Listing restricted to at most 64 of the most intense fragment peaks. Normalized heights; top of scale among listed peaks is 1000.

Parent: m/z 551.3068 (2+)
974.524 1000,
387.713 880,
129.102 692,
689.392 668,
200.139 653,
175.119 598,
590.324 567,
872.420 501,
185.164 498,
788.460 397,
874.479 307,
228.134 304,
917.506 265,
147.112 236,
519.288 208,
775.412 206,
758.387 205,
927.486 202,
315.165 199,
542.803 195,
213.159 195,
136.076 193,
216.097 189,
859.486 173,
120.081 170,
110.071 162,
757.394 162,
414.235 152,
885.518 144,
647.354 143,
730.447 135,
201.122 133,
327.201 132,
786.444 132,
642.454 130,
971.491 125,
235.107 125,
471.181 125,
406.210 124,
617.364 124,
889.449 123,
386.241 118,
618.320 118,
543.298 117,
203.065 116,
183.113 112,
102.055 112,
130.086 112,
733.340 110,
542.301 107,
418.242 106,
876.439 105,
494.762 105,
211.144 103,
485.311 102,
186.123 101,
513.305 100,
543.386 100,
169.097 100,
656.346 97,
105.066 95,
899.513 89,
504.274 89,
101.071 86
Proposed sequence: NLVQLQMQK
Confidence: weak, 50%
Alternative assignments: NIVQLQMQK (weak, 50%)
What each peak is, assuming the first:
  101.071 imm Q
  129.102 y1-H2O
  130.086 y1-NH3
  147.112 y1
  200.139 a2
  228.134 b2
  327.201 b3
  406.210 y3
  542.301 p-H2O^2
  647.354 y5
  758.387 y6-NH3
  775.412 y6
  874.479 y7

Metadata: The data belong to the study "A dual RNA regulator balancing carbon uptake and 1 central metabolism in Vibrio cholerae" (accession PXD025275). Sampled organism(s): Vibrio cholerae O1 biovar El Tor str. N16961. Sample conditions: material: cell lysate immunoprecipitate; genotype: wild type with empty vector control; treatment: anti-FLAG pull-down; medium: LB; time: mid-log phase. The peptides result from digestion with trypsin. Acquisition details: instrument Q Exactive Plus, fragmentation HCD.